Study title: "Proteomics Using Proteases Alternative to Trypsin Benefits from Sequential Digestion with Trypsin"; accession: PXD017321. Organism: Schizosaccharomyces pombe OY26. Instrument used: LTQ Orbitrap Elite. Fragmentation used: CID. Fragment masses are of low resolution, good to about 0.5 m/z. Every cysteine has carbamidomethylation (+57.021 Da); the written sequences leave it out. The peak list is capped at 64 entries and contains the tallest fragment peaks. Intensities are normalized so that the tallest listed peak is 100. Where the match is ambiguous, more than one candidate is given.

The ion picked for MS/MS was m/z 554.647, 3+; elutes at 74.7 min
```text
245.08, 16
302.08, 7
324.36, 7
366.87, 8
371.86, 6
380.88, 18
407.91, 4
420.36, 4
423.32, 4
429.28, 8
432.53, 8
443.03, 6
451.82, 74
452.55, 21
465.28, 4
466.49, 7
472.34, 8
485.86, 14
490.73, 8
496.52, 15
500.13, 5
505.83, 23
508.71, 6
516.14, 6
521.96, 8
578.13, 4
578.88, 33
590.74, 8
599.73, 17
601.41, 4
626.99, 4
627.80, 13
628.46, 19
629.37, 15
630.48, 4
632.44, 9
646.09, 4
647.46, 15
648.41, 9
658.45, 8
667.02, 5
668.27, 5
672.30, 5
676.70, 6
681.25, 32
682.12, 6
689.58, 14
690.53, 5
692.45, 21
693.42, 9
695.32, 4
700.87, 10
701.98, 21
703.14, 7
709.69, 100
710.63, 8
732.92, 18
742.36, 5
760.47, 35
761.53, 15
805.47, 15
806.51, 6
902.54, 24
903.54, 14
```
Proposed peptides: {"AGKKFDLPLKVYGPE": 0.99}
Modified residues: none | Backbone bonds with an ion: 7 of 14 | Source protein: Probable ATP-citrate synthase subunit 2 (SPAC22A12.16, O13907) | Protein's organism: Schizosaccharomyces pombe | Neutral mass: 1660.919 Da | Order taken from the database: A1-D6, K10-V11, P14-E15
Annotation:
ion	m/z
b13++	709.69
y8++	451.82
b7	760.47
b12++	681.25
y8	902.54
y6	692.45
b7++	380.88
b11++	599.73
y2	245.08
b7 isotope	761.53
y7	805.47
b6	647.46
b9++	485.86
y8 isotope	903.54
y6 isotope	693.42
b8++	429.28
y3	302.08
y7 isotope	806.51
y4	465.28